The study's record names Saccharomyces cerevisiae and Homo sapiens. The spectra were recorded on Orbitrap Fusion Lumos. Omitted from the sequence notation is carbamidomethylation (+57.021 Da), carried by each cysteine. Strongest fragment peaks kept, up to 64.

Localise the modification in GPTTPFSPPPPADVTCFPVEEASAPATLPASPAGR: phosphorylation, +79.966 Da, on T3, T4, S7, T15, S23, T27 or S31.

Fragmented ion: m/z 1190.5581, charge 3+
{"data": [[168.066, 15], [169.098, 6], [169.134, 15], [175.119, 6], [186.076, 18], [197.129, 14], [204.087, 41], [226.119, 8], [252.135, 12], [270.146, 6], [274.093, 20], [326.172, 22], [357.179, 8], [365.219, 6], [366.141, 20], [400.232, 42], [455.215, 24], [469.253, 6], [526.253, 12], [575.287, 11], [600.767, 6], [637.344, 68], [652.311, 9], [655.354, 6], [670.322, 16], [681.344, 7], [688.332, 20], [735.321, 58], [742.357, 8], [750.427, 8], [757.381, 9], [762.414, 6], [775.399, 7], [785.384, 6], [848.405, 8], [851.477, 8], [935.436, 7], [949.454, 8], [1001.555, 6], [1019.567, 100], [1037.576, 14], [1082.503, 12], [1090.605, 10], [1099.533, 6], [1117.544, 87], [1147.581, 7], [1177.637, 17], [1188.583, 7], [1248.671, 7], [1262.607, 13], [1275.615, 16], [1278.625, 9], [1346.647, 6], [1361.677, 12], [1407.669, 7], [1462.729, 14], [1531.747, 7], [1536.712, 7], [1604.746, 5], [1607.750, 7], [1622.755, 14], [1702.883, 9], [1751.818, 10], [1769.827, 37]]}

The modified site is S31, giving GPTTPFSPPPPADVTCFPVEEASAPATLPAS(ph)PAGR. Supporting ion data: y7 at 735.321 and y8 at 848.405. Fit: S31, not T27. Modification at S31 explains y7 at 735.321, y9 at 949.454 and y11 at 1117.544; modification at S23 does not. Ion evidence (y7 at 735.321, y11 at 1117.544 and b17 at 1769.827) fits S31, not T15.

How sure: 99%
Identified fragments:
y1 175.119
y4 400.232
y7 735.321
y8 848.405
y9 949.454
y11 1117.544
y12 1188.583
y13 1275.615
y14 1346.647
y16 1604.746
b4 357.179
b7 688.332
b8 785.384
b12 1147.581
b13 1262.607
b14 1361.677
b15 1462.729
b16 1622.755
b17 1769.827
y5-H3PO4 469.253
y7-H3PO4 637.344
y8-H3PO4 750.427
y9-H3PO4 851.477
y11-H3PO4 1019.567
y11-H2O 1099.533
y12-H3PO4 1090.605
y13-H3PO4 1177.637
y14-H3PO4 1248.671
y18-H3PO4 1702.883
b7-H2O 670.322
b17-H2O 1751.818
a8 757.381
int. PA 169.098
int. PV-CO 169.134
int. PV 197.129
int. PAG 226.119
int. PAT-H2O 252.135
int. PAT 270.146
int. PVE 326.172
int. PVEE 455.215
int. PVEEA 526.253
int. PPPPAD 575.287